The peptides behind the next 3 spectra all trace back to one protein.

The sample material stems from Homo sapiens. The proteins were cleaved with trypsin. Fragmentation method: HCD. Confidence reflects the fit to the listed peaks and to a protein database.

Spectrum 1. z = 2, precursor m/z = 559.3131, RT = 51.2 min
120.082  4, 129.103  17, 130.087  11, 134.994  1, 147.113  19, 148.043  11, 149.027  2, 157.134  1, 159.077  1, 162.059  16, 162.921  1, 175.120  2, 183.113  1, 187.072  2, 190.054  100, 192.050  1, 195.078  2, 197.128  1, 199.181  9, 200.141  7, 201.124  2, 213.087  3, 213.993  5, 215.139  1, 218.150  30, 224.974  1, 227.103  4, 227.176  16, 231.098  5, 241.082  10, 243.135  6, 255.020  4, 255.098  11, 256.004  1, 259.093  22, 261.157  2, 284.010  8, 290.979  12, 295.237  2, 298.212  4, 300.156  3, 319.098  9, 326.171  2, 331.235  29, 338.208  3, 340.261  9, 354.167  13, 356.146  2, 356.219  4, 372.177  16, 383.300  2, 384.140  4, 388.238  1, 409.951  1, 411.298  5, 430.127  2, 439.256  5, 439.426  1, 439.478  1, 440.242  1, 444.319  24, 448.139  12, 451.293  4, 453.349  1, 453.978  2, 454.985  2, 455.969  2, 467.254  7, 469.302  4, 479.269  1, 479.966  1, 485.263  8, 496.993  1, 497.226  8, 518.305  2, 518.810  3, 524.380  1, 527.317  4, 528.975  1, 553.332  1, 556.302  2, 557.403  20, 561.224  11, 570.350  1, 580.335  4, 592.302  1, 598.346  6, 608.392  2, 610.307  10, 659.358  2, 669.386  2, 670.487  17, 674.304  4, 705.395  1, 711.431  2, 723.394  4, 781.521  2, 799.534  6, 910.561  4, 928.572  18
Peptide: (ac)-M(ox)EELLLLAK
How sure: 99%
Ion assignments: 190.054 is b1, 218.150 is y2, 331.235 is y3, 444.319 is y4, 259.093 is internal EE, 557.403 is y5, 147.113 is y1, 928.572 is y8, 670.487 is y6, 129.103 is y1-H2O, 372.177 is internal EEL, 162.059 is a1, 227.176 is internal LL, 354.167 is internal EEL-H2O, 448.139 is b3, 255.098 is b2-CH4SO, 130.087 is y1-NH3, 561.224 is b4, 241.082 is internal EE-H2O, 610.307 is b5-CH4SO, 340.261 is internal LLL, 199.181 is internal LL-CO, 319.098 is b2, 497.226 is b4-CH4SO, 485.263 is internal EELL, 200.141 is y2-H2O, 799.534 is y7, 243.135 is internal EL, 411.298 is internal LLLA, 231.098 is internal EE-CO, 298.212 is internal LLA, 910.561 is y8-H2O, 356.219 is internal ELL, 384.140 is b3-CH4SO, 469.302 is internal ELLL, 723.394 is b6-CH4SO, 527.317 is p-CH4SO^2, 674.304 is b5, 338.208 is internal ELL-H2O, 430.127 is b3-H2O, 781.521 is y7-H2O, 201.124 is y2-NH3, 215.139 is internal EL-CO

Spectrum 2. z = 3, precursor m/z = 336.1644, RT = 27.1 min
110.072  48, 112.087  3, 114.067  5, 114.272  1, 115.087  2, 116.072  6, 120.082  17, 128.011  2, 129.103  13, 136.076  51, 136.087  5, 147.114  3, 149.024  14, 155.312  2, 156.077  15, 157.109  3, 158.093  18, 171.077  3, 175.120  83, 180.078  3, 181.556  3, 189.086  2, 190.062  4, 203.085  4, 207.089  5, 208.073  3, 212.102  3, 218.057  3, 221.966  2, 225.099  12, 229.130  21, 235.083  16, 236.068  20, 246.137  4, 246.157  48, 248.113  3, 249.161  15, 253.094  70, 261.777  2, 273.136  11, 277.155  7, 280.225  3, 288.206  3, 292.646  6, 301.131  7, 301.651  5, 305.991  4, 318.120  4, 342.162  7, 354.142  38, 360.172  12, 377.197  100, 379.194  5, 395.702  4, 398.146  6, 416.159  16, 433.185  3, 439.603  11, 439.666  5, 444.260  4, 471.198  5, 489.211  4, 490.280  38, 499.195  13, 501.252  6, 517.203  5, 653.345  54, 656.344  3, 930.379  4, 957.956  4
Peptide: TDHYIMAR
How sure: 99%
Ion assignments: 377.197 is y3, 175.120 is y1, 253.094 is internal DH, 653.345 is y5, 136.076 is Imm-Y, 110.072 is Imm-H, 246.157 is y2, 354.142 is b3, 490.280 is y4, 229.130 is y2-NH3, 158.093 is y1-NH3, 416.159 is internal DHY, 249.161 is internal YI-CO, 499.195 is b4-H2O, 225.099 is internal DH-CO, 360.172 is y3-NH3, 273.136 is internal HY-CO, 301.131 is internal HY, 277.155 is internal YI, 517.203 is b4, 489.211 is a4, 203.085 is internal MA, 395.702 is y6^2, 157.109 is y1-H2O, 112.087 is Imm-R-NH3, 189.086 is a2

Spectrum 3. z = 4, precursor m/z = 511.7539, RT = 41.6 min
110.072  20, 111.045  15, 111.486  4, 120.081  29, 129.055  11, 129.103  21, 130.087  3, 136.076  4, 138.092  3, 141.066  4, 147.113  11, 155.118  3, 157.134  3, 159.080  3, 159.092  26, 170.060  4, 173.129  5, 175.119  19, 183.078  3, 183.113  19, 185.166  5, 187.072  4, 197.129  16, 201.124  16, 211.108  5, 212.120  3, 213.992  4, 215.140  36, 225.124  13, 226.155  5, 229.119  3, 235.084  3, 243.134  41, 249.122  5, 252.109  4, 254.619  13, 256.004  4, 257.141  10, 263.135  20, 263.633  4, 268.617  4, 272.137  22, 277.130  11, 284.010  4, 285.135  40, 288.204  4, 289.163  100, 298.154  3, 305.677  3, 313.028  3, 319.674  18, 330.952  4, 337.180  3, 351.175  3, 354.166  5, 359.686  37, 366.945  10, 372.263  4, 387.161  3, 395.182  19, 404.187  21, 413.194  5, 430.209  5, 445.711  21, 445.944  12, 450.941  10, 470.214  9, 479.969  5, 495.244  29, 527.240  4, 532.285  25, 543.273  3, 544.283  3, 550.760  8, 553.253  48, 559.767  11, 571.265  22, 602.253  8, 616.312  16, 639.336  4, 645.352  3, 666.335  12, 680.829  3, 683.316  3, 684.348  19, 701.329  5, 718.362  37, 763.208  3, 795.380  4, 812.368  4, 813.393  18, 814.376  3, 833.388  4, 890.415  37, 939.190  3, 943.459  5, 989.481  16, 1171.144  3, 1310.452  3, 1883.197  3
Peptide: HFQGTLELEVGDWKDNR
How sure: 99%
Ion assignments: 289.163 is y2, 553.253 is b5-H2O, 243.134 is internal LE, 285.135 is b2, 718.362 is y5, 359.686 is y5^2, 890.415 is y7, 215.140 is internal TL, 495.244 is y8^2, 120.081 is Imm-F, 159.092 is Imm-W, 532.285 is y4, 272.137 is y2-NH3, 571.265 is b5, 404.187 is y3, 445.711 is y7^2, 110.072 is Imm-H, 395.182 is b3-H2O, 684.348 is b6, 175.119 is y1, 813.393 is b7, 989.481 is y8, 197.129 is internal TL-H2O, 201.124 is internal EV-CO, 616.312 is y10^2, 225.124 is internal LE-H2O, 666.335 is b6-H2O, 277.130 is b5-H2O^2, 559.767 is y9^2, 257.141 is a2, 470.214 is b4, 550.760 is y9-H2O^2, 413.194 is b3, 430.209 is internal DWK, 211.108 is internal EV-H2O, 833.388 is y6, 795.380 is b7-H2O, 387.161 is y3-NH3, 229.119 is internal EV, 680.829 is y11^2, 351.175 is y5-NH3^2

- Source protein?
  Transmembrane protein 62 (TMEM62, Q0P6H9).

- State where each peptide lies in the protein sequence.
  MEELLLLAK (209-217), HFQGTLELEVGDWKDNR (272-288), TDHYIMAR (427-434).

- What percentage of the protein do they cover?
  Covered: 34 of 643 residues = 5%.